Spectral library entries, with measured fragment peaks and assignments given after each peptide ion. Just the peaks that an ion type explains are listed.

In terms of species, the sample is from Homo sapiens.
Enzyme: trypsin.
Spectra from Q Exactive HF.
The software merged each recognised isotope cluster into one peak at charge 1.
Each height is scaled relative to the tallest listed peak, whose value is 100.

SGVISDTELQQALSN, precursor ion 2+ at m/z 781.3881
m=101.071;h=13 = immonium Q
m=102.055;h=16 = immonium E
m=133.061;h=63 = y1
m=202.082;h=9 = y2-H2O
m=203.066;h=47 = y2-NH3
m=220.093;h=100 = y2
m=244.129;h=71 = b3
m=329.218;h=12 = a4
m=357.210;h=28 = b4
m=532.272;h=8 = y5
m=660.324;h=11 = b7
m=771.351;h=10 = b8-H2O
m=789.363;h=23 = b8
m=902.447;h=12 = b9
m=986.478;h=10 = y9-NH3
m=1229.599;h=13 = b12
ID confidence: 99%